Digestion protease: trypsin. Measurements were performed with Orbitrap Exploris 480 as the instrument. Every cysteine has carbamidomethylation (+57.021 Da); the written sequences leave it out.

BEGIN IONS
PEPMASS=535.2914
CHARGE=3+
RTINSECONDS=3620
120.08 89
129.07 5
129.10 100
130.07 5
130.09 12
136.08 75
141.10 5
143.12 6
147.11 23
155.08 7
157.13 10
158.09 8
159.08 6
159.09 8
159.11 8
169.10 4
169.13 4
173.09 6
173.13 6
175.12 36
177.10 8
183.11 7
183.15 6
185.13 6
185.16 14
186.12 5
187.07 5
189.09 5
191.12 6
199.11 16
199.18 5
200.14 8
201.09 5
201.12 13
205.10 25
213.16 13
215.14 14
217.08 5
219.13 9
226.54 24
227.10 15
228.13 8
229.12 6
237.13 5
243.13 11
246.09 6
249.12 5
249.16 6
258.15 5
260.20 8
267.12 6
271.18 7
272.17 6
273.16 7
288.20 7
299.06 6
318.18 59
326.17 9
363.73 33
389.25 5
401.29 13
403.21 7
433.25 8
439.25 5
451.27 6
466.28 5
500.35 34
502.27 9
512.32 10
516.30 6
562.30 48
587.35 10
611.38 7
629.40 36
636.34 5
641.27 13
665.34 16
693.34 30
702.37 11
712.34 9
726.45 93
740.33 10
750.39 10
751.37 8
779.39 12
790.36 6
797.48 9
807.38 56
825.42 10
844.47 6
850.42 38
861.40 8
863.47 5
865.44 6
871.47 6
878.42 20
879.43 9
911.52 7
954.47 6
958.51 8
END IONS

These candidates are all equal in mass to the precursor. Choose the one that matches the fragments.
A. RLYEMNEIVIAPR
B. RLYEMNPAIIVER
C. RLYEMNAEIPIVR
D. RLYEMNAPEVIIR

Best fit: D
Matched ions (b and y): 8 for A, 8 for B, 10 for C and 14 for D.

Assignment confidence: near certain
Assignments:
  175.12 y1
  288.20 y2
  401.29 y3
  500.35 y4
  629.40 y5
  726.45 y6
  363.73 y6++
  797.48 y7
  911.52 y8
  433.25 b3
  562.30 b4
  693.34 b5
  807.38 b6
  878.42 b7
  158.09 y1-NH3
  271.18 y2-NH3
  611.38 y5-H2O
  861.40 b7-NH3
  665.34 a5
  779.39 a6
  850.42 a7
  326.17 internal PEV
  439.25 internal PEVI
  136.08 imm Y